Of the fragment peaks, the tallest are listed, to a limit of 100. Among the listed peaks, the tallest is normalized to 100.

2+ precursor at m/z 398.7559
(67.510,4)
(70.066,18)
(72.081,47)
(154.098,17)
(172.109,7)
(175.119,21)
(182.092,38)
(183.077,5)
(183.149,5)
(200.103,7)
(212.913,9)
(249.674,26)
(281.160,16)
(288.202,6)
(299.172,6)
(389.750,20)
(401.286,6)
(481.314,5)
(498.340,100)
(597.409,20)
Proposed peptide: QAVPLLR
Est. probability: 99%
Modifications: none; Precursor mass error: +0.7 ppm; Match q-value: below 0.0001; Precursor neutral mass: 795.497 Da
Peak identities:
70.066	immonium P
72.081	immonium V
172.109	a2
175.119	y1
182.092	b2-H2O
183.077	b2-NH3
200.103	b2
249.674	y4²⁺
281.160	b3-H2O
288.202	y2
299.172	b3
389.750	prec-H2O²⁺
401.286	y3
481.314	y4-NH3
498.340	y4
597.409	y5

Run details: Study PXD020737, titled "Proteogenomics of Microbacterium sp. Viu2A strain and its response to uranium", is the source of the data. Species: Microbacterium sp. The sample: strain: Viu2A. enzyme=trypsin. For these measurements the instrument was Q Exactive HF.